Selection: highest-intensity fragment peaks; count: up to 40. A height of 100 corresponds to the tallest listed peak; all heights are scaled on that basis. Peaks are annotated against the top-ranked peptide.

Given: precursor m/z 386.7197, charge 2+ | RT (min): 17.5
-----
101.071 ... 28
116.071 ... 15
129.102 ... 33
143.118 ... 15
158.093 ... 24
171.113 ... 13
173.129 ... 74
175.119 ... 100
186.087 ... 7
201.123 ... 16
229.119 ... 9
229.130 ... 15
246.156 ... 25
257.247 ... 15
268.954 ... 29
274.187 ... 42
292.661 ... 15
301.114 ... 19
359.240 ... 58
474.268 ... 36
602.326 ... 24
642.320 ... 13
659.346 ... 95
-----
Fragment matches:
y1 +R 175.119
y2 +A 246.156
y3 +L 359.240
y4 +D 474.268
y5 +Q 602.326
y6 +G 659.346
b2 +LG 171.113
y1-NH3 158.093
y2-NH3 229.130
y5-H2O(2+) 292.661
y6-NH3 642.320
a2 143.118
internal-GQ 186.087
internal-DL-CO 201.123
internal-DL 229.119
internal-GQD 301.114
imm Q 101.071
What it could be: {"LGQDLAR": "confident"}
Measured neutral mass: 771.425 Da | Order not fixed by the main ion series: none

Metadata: Digestion of the proteins employed trypsin. Run on Q Exactive.